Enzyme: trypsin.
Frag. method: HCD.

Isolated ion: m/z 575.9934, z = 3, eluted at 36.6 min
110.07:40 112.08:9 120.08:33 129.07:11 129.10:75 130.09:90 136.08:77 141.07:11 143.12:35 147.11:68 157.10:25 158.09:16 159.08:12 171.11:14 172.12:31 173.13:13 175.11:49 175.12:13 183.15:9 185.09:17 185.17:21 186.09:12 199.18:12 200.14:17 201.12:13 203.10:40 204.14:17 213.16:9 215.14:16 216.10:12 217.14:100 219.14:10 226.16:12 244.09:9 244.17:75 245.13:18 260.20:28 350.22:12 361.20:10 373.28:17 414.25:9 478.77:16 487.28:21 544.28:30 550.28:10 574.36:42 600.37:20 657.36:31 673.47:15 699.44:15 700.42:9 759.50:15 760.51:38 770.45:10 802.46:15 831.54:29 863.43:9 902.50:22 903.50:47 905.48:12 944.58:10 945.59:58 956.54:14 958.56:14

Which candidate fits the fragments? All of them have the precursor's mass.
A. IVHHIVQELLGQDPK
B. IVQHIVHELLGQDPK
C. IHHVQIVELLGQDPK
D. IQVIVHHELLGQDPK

Answer: A

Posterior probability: 99%
Labelled peaks: 110.07 = imm(H), 129.10 = y1-18, 130.09 = y1-17, 147.11 = y1, 185.17 = a2, 213.16 = b2, 226.16 = y2-18, 244.17 = y2, 350.22 = b3, 414.25 = b7^2, 478.77 = b8^2, 487.28 = b4, 544.28 = y5, 600.37 = b5, 657.36 = y6, 699.44 = b6, 770.45 = y7, 956.54 = b8